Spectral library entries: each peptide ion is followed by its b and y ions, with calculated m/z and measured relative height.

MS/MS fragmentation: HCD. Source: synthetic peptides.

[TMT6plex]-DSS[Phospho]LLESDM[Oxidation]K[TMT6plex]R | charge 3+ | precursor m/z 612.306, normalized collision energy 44
<pre>
175.119,100 <y1>
266.692,33 <y2 2+>
340.210,8 <y3 2+>
345.197,56 <b1>
432.229,19 <b2>
441.239,3 <y5 2+>
</pre>

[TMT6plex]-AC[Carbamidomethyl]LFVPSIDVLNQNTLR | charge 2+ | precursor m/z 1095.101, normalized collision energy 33
<pre>
175.119,15 <y1>
301.207,23 <b1>
461.238,36 <b2>
574.322,46 <b3>
721.390,100 <b4>
745.395,3 <y6>
820.459,87 <b5>
957.548,36 <y8>
1072.575,5 <y9>
1232.655,8 <b9>
1272.691,3 <y11>
1369.743,87 <y12>
1468.812,10 <y13>
1615.880,15 <y14>
1728.964,3 <y15>
1888.995,3 <y16>
</pre>

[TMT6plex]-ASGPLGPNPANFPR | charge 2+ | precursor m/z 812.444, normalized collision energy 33
<pre>
175.119,18 <y1>
272.172,43 <y2>
301.207,100 <b1>
388.239,77 <b2>
419.240,21 <y3>
445.261,78 <b3>
533.283,13 <y4>
542.314,14 <b4>
590.317,6 <y11 2+>
604.320,4 <y5>
655.398,94 <b5>
701.373,53 <y6>
712.419,86 <b6>
815.416,7 <y7>
912.469,60 <y8>
923.515,95 <b8>
969.490,77 <y9>
1082.574,11 <y10>
1091.605,15 <b10>
1179.627,46 <y11>
1205.648,25 <b11>
1236.648,47 <y12>
1323.680,76 <y13>
1352.716,16 <b12>
</pre>

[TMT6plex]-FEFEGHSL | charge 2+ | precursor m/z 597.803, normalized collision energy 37
<pre>
110.071,100 <imm. H>
132.102,3 <y1>
219.134,5 <y2>
356.193,4 <y3>
377.239,7 <b1>
413.214,2 <y4>
488.740,11 <b6 2+>
506.281,20 <b2>
532.256,14 <b7 2+>
653.350,12 <b3>
782.392,23 <b4>
839.414,56 <b5>
</pre>

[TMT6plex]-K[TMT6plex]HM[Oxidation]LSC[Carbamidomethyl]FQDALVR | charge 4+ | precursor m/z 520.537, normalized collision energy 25
<pre>
175.119,20 <y1>
274.187,10 <y2>
357.884,20 <b5 3+>
387.271,30 <y3>
411.228,30 <b6 3+>
458.309,40 <y4>
460.251,10 <b7 3+>
492.807,10 <b4 2+>
502.937,30 <b8 3+>
536.323,30 <b5 2+>
541.279,40 <b9 3+>
573.336,100 <y5>
616.338,70 <b6 2+>
689.872,50 <b7 2+>
701.394,40 <y6>
848.462,10 <y7>
</pre>